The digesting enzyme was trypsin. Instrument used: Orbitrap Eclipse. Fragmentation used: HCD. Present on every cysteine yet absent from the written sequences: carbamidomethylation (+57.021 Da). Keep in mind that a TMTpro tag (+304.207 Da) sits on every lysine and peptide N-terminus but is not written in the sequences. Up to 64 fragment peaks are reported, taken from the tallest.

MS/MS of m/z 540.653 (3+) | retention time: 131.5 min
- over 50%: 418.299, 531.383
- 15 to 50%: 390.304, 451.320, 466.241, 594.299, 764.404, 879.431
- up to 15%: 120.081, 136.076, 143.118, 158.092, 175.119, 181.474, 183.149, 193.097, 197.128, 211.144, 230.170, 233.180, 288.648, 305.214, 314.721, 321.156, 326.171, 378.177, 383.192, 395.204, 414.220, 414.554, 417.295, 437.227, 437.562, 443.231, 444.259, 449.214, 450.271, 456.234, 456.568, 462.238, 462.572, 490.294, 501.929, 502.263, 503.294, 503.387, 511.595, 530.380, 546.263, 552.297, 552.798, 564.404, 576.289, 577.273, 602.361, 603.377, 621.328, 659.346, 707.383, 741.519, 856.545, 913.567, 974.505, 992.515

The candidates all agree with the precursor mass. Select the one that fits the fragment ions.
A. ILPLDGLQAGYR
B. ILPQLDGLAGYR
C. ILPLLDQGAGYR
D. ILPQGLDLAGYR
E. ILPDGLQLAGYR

A
For the b and y ions, the match counts are 13 for A, 6 for B, 8 for C, 6 for D and 8 for E.

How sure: 0.99
Assigned peaks:
136.076,immonium Y
158.092,y1-NH3
175.119,y1
183.149,LP-CO internal
211.144,LP internal
305.214,cleaved tag
321.156,y2-NH3
326.171,PLD internal
378.177,y3-NH3
383.192,PLDG internal
390.304,a1
395.204,y3
418.299,b1
449.214,y4-NH3
466.241,y4
503.387,a2
531.383,b2
577.273,y5-NH3
594.299,y5
707.383,y6
741.519,b4
764.404,y7
856.545,b5
879.431,y8
913.567,b6
974.505,y9-H2O
992.515,y9